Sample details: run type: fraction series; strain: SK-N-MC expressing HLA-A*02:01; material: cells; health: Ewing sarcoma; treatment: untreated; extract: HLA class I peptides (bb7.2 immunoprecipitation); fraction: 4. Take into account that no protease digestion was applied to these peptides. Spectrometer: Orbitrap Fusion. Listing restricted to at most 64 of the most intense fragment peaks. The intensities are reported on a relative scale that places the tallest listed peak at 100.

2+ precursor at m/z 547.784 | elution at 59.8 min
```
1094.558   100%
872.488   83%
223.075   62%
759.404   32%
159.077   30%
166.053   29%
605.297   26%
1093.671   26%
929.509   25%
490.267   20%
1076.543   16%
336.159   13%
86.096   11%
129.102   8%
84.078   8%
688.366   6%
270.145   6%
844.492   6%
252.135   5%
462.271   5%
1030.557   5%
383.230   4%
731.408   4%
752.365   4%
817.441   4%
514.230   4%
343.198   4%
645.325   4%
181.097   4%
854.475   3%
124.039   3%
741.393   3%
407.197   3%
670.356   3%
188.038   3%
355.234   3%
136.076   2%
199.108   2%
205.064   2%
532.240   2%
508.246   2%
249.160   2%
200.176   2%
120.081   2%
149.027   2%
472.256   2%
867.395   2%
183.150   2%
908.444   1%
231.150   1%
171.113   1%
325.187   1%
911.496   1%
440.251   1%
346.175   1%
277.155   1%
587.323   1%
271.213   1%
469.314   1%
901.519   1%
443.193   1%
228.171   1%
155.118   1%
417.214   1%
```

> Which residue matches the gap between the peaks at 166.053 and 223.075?
The residue matching the gap of 57.022 is glycine (G), residue mass 57.021.

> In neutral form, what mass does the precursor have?
M = (m/z − 1.00728) × 2 = 1093.553 Da.

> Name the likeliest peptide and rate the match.
#1 KVDFPTAIGM[Oxidation] (99%)

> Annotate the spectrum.
y1 at 166.05; y2 at 223.08; y3 at 336.16; y4 at 407.20; y5 at 508.25; y6 at 605.30; y7 at 752.37; y8 at 867.40; b2 at 228.17; b3 at 343.20; b4 at 490.27; b5 at 587.32; b6 at 688.37; b7 at 759.40; b8 at 872.49; b9 at 929.51; y2-CH4SO at 159.08; y2-H2O at 205.06; b3-H2O at 325.19; b4-H2O at 472.26; b6-H2O at 670.36; b7-H2O at 741.39; b8-H2O at 854.48; b9-H2O at 911.50; a2 at 200.18; a4 at 462.27; a7 at 731.41; a8 at 844.49; a9 at 901.52; precursor at 1094.56; internal IG at 171.11; internal PT-H2O at 181.10; internal PT at 199.11; internal PTA-H2O at 252.14; internal PTA at 270.15; internal FPT at 346.18; internal PTAI at 383.23; internal FPTA at 417.21; internal PTAIG at 440.25; immonium L/I at 86.10; immonium F at 120.08

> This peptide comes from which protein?
Actin-like protein 6A (ACTL6A, O96019), residues 34 to 43.